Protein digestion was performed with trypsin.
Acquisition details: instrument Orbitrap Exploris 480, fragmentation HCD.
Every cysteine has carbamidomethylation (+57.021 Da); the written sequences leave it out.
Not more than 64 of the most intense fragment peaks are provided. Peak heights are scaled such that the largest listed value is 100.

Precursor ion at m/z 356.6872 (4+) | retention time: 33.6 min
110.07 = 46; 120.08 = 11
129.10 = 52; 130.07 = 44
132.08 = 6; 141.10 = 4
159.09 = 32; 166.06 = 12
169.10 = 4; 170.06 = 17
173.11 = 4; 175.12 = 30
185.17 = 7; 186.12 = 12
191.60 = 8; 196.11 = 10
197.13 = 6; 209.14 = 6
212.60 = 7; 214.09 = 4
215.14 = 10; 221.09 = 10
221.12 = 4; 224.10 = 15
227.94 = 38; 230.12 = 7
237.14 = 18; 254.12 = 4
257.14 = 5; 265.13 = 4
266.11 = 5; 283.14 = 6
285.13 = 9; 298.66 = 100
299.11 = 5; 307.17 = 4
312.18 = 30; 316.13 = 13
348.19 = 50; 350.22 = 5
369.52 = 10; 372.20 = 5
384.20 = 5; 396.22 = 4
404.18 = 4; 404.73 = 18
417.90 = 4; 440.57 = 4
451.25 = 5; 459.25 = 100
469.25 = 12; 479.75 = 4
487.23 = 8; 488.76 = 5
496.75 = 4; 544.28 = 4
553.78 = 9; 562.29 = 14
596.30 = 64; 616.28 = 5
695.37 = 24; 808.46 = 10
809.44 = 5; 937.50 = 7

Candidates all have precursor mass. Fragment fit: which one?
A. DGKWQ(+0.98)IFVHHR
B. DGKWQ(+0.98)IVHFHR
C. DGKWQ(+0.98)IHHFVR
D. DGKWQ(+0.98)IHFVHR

B. Matched b and y fragment ions: 12 for A, 16 for B, 11 for C and 12 for D.

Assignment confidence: 0.99
Peak identities: [(459.25, "y3"), (298.66, "y4²⁺"), (596.30, "y4"), (348.19, "y5²⁺"), (110.07, "immonium H"), (159.09, "immonium W"), (175.12, "y1"), (312.18, "y2"), (695.37, "y5"), (404.73, "y6²⁺"), (237.14, "internal-VH"), (562.29, "y8²⁺"), (316.13, "internal-WQ(+0.98)"), (469.25, "y7²⁺"), (186.12, "internal-GK"), (120.08, "immonium F"), (808.46, "y6"), (553.78, "y8-NH3²⁺"), (285.13, "internal-HF"), (487.23, "b4"), (937.50, "y7"), (230.12, "y3²⁺"), (209.14, "internal-VH-CO"), (283.14, "b3-H2O"), (257.14, "internal-HF-CO"), (350.22, "internal-IVH"), (384.20, "internal-VHF"), (616.28, "b5"), (372.20, "internal-GKW"), (396.22, "y6-NH3²⁺"), (417.90, "y9³⁺")]